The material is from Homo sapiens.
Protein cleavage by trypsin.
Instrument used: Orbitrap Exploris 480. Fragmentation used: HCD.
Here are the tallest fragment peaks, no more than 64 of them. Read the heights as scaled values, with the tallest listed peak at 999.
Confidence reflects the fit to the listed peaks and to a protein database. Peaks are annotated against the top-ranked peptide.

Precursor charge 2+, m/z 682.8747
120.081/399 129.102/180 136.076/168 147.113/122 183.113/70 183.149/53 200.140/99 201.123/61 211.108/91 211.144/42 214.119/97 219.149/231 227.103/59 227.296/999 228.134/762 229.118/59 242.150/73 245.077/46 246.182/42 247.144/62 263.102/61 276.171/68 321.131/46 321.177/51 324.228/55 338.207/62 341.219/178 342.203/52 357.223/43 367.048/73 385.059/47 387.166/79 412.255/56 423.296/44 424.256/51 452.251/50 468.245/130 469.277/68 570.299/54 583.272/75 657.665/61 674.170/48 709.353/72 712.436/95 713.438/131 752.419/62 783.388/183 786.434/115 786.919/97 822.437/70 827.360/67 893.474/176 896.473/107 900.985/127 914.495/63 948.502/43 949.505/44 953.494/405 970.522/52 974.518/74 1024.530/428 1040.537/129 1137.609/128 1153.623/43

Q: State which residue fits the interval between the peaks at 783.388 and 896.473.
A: They sit 113.085 apart, and that matches leucine or isoleucine (L/I) (residue mass 113.084).

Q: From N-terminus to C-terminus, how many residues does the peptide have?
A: 13 residues in total.

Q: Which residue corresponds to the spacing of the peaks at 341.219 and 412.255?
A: For a gap of 71.036, the match is alanine (A), with residue mass 71.037.

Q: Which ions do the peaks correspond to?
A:
147.11  y1+
321.18  y3+
468.25  y4+
583.27  y5+
783.39  y7+
896.47  y8+
953.49  y9+
1024.53  y10+
1137.61  y11+
228.13  b2+
341.22  b3+
412.26  b4+
469.28  b5+
129.10  y1-H2O+
211.11  b2-NH3+
452.25  b5-NH3+
200.14  a2+
183.11  LS-H2O internal
201.12  LS internal
229.12  LD internal
242.15  IAG internal
263.10  DF internal
120.08  imm. F

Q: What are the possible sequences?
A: LNIAGLSLDFSSK, confident